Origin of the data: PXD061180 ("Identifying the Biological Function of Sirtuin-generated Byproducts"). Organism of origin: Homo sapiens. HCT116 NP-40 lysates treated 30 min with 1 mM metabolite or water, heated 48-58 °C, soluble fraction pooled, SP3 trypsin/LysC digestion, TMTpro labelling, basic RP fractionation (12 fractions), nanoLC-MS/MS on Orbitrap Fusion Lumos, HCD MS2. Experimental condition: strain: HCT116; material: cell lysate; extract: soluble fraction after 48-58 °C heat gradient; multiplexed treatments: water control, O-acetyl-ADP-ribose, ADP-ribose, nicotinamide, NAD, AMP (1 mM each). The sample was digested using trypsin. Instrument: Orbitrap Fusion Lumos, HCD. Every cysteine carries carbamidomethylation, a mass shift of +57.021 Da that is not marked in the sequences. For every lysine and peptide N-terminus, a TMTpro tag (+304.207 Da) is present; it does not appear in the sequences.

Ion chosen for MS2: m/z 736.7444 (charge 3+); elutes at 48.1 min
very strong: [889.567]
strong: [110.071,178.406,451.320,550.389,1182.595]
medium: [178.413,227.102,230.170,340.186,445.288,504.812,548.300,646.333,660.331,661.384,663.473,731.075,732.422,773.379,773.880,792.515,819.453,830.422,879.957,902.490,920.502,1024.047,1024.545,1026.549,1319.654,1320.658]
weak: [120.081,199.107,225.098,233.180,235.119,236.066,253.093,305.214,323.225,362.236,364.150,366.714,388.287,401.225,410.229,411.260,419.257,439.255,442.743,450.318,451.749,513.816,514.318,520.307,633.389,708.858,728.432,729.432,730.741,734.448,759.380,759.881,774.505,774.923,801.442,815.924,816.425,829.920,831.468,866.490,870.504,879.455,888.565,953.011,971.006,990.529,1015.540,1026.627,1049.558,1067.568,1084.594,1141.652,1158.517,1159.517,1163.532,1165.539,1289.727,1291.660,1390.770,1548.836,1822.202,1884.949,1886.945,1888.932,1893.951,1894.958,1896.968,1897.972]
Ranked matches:
1) GGEIASTFDHPELVK (prob. 99%)
Formula: C87[13C]14H160N20[15N]4O30
Error: +1.4 ppm
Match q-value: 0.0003
Protein's organism: Homo sapiens
Precursor neutral mass: 2207.211 Da
Specificity: one end was not made by the enzyme
Order not fixed by the main ion series: none
Peak labels: imm H at 110.07; imm F at 120.08; internal PE-28 at 199.11; internal DH-28 at 225.10; internal PE at 227.10; internal HP at 235.12; internal DH at 253.09; tag ion at 305.21; internal PEL at 340.19; b1 at 362.24; internal TFD at 364.15; b2 at 419.26; internal PELV at 439.26; y5^2+ at 445.29; y1 at 451.32; y6-18^2+ at 504.81; y6^2+ at 513.82; a3 at 520.31; b3 at 548.30; y2 at 550.39; a4 at 633.39; b10^2+ at 660.33; b4 at 661.38; y3 at 663.47; b11^2+ at 708.86; parent-18^3+ at 730.74; parent-17^3+ at 731.08; b5 at 732.42; b12^2+ at 773.38; b12^2+ isotope at 773.88; y4-18 at 774.51; y4 at 792.52; b6-18 at 801.44; b6 at 819.45; b13^2+ at 829.92; b13^2+ isotope at 830.42; b14^2+ at 879.46; b14^2+ isotope at 879.96; y5 at 889.57; b7-18 at 902.49; b7 at 920.50; y6 at 1026.63; b8-18 at 1049.56; b8 at 1067.57; y7 at 1141.65; b9 at 1182.60; a10 at 1291.66; b10 at 1319.65; b10 isotope at 1320.66